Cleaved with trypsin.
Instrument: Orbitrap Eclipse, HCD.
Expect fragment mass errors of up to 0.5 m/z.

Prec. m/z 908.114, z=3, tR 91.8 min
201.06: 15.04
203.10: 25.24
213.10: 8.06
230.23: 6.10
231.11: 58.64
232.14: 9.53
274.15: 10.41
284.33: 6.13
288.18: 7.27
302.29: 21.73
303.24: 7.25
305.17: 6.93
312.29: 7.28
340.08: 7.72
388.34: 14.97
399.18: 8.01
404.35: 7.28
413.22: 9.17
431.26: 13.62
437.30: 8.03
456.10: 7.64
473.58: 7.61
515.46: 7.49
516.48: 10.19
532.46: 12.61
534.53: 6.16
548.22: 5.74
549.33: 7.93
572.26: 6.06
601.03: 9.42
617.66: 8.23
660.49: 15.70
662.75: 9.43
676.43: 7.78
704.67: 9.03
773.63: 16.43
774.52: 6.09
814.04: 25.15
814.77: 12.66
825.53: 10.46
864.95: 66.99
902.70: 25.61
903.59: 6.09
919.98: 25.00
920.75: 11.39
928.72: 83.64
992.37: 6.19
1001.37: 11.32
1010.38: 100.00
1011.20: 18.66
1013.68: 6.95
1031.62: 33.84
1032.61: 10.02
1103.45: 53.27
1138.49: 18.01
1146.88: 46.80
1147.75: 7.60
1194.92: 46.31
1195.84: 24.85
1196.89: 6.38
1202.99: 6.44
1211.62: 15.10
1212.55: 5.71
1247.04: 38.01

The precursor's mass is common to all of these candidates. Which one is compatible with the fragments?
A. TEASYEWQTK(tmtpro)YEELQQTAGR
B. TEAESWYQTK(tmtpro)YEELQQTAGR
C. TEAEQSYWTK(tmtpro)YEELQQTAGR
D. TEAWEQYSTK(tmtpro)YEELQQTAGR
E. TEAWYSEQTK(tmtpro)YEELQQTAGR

Candidate B: TEAESWYQTK(tmtpro)YEELQQTAGR.

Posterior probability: 0.99
Peak identities:
1010.38 y14++
928.72 y13++
864.95 y12++
231.11 b2
1103.45 y15++
1146.88 y16++
1194.92 y10
1247.04 y18++
1031.62 y9
902.70 y8
203.10 a2 or y4++
814.04 y11++
1195.84 y10 iso1
302.29 b3
773.63 y7
660.49 y6
431.26 b4
532.46 y5
1001.37 y14-H2O++
274.15 a3
516.48 y9++
1032.61 y9 iso1
413.22 b4-H2O
704.67 b6
213.10 b2-H2O
676.43 a6
515.46 y5-NH3
404.35 y4
1013.68 y9-H2O
284.33 b3-H2O
903.59 y8 iso1
774.52 y7 iso1